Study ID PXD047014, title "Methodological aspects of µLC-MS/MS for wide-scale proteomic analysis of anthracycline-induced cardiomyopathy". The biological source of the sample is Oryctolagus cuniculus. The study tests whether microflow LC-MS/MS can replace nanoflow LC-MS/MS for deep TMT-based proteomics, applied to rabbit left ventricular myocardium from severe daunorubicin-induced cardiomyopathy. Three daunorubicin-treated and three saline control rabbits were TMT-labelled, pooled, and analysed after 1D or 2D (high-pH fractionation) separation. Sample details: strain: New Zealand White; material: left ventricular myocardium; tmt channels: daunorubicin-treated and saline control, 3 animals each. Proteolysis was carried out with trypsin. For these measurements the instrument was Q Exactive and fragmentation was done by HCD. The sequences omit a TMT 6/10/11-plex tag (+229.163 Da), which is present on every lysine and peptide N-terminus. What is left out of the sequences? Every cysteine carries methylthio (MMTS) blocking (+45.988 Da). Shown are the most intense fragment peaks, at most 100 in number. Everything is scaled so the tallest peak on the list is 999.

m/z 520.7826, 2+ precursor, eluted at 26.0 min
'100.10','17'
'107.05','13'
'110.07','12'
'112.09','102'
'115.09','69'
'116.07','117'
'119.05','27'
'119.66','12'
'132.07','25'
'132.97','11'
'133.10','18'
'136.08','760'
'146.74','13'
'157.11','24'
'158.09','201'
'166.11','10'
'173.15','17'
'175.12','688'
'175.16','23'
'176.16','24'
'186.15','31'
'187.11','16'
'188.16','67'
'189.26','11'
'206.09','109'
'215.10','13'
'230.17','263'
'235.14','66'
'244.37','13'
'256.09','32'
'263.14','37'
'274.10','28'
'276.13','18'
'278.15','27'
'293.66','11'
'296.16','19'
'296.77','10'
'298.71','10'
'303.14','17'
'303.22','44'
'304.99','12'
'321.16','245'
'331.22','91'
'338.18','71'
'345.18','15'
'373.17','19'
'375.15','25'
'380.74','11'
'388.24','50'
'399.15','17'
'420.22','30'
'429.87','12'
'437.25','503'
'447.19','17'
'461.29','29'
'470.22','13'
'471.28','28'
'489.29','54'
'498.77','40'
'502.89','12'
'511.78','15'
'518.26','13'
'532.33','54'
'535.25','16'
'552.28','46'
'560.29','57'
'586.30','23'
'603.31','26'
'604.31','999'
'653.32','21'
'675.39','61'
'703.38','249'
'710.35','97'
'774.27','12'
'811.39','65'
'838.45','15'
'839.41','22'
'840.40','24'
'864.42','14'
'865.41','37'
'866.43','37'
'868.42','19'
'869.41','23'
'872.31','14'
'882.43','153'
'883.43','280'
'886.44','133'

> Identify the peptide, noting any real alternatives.
TGTDVYR
Confidence: 99%

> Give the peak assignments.
mz,ion
175.12,y1
338.18,y2
437.25,y3
552.28,y4
653.32,y5
710.35,y6
331.22,b1
388.24,b2
489.29,b3
604.31,b4
703.38,b5
157.11,y1-H2O
158.09,y1-NH3
321.16,y2-NH3
420.22,y3-NH3
535.25,y4-NH3
471.28,b3-H2O
586.30,b4-H2O
303.22,a1
461.29,a3
675.39,a5
511.78,parent-H2O++
187.11,internal-DV-CO
215.10,internal-DV
235.14,internal-VY-CO
256.09,internal-GTD-H2O
263.14,internal-VY
274.10,internal-GTD
373.17,internal-GTDV
112.09,imm R-NH3
136.08,imm Y
230.17,cleaved tag

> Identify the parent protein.
Platelet glycoprotein 4 (CD36, G1SHP3), residues 57 to 63 (not unique: other genes encoding it, 1).

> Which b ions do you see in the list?
b1, b2, b3, b4 and b5.

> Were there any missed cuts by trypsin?
None present.

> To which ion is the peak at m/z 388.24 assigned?
The peak at m/z 388.24 is assigned to b2, which represents the first 2 residues (TG), charge 1+.